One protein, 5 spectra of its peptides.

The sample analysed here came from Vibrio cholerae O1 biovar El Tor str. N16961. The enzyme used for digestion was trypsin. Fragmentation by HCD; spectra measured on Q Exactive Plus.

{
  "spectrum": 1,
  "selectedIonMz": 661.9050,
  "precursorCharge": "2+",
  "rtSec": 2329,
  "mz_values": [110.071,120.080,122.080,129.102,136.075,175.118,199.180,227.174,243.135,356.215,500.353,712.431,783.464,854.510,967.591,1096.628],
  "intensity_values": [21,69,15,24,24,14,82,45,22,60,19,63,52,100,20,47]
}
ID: LLELAAPDIIVR [very strong]
Interpreted peaks:
y8	854.51
a2	199.18
y6	712.43
b3	356.22
y7	783.46
y10	1096.63
b2	227.17
int LE	243.14
y9	967.59
y4	500.35
y1	175.12

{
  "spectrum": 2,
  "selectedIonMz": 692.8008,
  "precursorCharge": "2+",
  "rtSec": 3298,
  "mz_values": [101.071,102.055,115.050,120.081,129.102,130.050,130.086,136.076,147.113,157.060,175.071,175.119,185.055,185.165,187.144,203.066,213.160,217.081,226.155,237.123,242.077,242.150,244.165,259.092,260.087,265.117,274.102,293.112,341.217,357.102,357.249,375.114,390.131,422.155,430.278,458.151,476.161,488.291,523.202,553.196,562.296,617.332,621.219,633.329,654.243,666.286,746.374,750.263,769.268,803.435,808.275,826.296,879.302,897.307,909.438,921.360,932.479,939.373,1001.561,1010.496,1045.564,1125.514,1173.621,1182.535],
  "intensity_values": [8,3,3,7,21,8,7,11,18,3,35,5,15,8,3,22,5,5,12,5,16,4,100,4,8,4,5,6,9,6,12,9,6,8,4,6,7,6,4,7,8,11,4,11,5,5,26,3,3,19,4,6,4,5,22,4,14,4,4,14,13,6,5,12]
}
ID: DSGDTYEEMIPK [very strong]
Interpreted peaks:
y2	244.17
a2	175.07
y6	746.37
y7	909.44
b2	203.07
y1-H2O	129.10
y1	147.11
b3-H2O	242.08
b2-H2O	185.06
y10	1182.54
y3	357.25
y2-H2O	226.16
y5	617.33
Imm-Y	136.08
b4	375.11
b3	260.09
int YEE	422.16
int YEEM	553.20
b5	476.16
y1-NH3	130.09
int EEM	390.13
b5-H2O	458.15
y9	1125.51
int YE	293.11
y4	488.29
b4-H2O	357.10
int GDT	274.10
b8	897.31
int TY-CO	237.12
int DT	217.08
int TY	265.12
int EE	259.09
b8-H2O	879.30
int TYEE	523.20
b6-H2O	621.22
b7-H2O	750.26
Imm-E	102.06

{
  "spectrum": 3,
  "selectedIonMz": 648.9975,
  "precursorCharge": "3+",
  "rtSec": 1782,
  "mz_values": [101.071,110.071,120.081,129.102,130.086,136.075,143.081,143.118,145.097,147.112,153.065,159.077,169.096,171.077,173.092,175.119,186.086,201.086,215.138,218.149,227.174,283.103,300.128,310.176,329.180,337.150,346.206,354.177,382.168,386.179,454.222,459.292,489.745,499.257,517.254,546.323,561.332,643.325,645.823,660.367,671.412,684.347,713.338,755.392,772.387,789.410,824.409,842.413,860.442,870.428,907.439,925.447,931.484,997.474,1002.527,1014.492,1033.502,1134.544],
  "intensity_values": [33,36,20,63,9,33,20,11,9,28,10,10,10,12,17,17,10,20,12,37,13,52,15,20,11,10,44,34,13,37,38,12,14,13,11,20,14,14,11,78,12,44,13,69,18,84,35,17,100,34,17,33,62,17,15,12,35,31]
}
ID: TFHIGGAASTAAAENSIQAK [very strong]
Interpreted peaks:
y8	860.44
y7	789.41
y6	660.37
b8	755.39
y1-H2O	129.10
y9	931.48
b7	684.35
y3	346.21
b3	386.18
y2	218.15
Imm-H	110.07
b9-H2O	824.41
Imm-Q	101.07
b10-H2O	925.45
y1	147.11
Imm-F	120.08
y5	546.32
int AE	201.09
int AA	143.08
y7-NH3	772.39
b9	842.41
int TA	173.09
y10	1002.53
b14++	643.33
b4	499.26
y4	459.29
b11	1014.49
y3-NH3	329.18
int GGA	186.09
int AS	159.08
int TA-CO	145.10
y1-NH3	130.09

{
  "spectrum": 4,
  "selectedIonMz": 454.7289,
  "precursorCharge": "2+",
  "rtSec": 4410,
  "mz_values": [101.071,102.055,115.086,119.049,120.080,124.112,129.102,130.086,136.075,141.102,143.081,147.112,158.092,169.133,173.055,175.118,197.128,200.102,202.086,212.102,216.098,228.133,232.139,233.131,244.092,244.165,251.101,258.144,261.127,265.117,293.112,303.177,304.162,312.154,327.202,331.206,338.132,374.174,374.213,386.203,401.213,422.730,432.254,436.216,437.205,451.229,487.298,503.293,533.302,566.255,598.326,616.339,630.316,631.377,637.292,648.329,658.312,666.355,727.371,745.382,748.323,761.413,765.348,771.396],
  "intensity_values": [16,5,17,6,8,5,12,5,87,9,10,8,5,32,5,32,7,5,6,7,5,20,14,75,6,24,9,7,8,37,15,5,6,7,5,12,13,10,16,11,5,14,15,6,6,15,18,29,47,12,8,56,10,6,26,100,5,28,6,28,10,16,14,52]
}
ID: M[+15.9949]IDTTVGR [very strong]
Interpreted peaks:
y6	648.33
a2	233.13
y5	533.30
y1	175.12
y7	761.41
y4	432.25
y2	232.14
precursor-CH4SO++	422.73
y3	331.21
y6-H2O	630.32
b2	261.13
int TVG	258.14
b3-CH4SO	312.15
b2-CH4SO	197.13
y1-NH3	158.09

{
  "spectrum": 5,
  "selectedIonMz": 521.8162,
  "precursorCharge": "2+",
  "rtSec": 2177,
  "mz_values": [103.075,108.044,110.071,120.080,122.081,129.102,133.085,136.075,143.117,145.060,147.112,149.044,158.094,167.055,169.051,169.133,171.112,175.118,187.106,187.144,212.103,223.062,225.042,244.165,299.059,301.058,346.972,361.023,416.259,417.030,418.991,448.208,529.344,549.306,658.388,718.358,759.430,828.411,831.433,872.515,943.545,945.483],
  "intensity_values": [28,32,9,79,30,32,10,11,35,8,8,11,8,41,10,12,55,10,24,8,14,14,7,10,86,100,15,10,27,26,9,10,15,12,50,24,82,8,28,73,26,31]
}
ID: VALTELALGR [very strong]
Interpreted peaks:
y7	759.43
y8	872.52
b2	171.11
y6	658.39
a2	143.12
y4	416.26
y9	943.55
y5	529.34
y1	175.12
y1-NH3	158.09

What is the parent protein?
DNA-directed RNA polymerase subunit beta' (rpoC, Q9KV29).

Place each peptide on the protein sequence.
LLELAAPDIIVR (282-293), MIDTTVGR (569-576), VALTELALGR (833-842), TFHIGGAASTAAAENSIQAK (934-953), DSGDTYEEMIPK (1180-1191).

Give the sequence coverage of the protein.
Sequence coverage: 62/1401 residues, 4%.